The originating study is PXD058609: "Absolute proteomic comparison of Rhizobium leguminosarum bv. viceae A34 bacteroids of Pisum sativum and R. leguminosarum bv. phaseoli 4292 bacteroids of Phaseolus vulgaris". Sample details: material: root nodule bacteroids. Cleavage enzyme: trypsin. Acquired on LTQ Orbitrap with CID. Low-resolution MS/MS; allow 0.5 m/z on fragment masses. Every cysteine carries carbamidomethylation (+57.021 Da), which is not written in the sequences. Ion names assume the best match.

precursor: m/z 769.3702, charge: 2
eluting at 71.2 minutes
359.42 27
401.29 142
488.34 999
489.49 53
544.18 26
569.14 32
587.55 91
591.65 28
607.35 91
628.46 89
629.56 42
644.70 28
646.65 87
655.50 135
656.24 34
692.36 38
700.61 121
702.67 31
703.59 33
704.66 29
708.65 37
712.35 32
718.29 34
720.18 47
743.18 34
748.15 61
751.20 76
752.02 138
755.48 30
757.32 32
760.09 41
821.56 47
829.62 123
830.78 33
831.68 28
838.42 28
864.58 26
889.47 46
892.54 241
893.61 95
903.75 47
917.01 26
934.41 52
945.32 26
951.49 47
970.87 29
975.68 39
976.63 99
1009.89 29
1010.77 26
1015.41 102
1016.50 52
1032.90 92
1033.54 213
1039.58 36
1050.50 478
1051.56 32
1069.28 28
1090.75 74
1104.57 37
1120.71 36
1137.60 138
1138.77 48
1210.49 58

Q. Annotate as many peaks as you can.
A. {"401.29": "y3", "488.34": "y4", "489.49": "y4 iso1", "544.18": "b5-18", "587.55": "y5", "692.36": "b6-17", "700.61": "y6", "821.56": "b7-17", "829.62": "y7", "830.78": "y7 iso1", "838.42": "b7", "951.49": "b8", "976.63": "y8", "1033.54": "b9-17", "1050.50": "b9", "1051.56": "b9 iso1", "1090.75": "y9", "1120.71": "b10-17", "1137.60": "b10", "1138.77": "b10 iso1"}

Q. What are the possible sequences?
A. ADNFNFELVSPER, almost certain

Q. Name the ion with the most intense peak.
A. Ion: y4. m/z: 488.34. Corresponds to the last 4 residues (SPER), charge 1+.

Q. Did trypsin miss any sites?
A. No site was missed.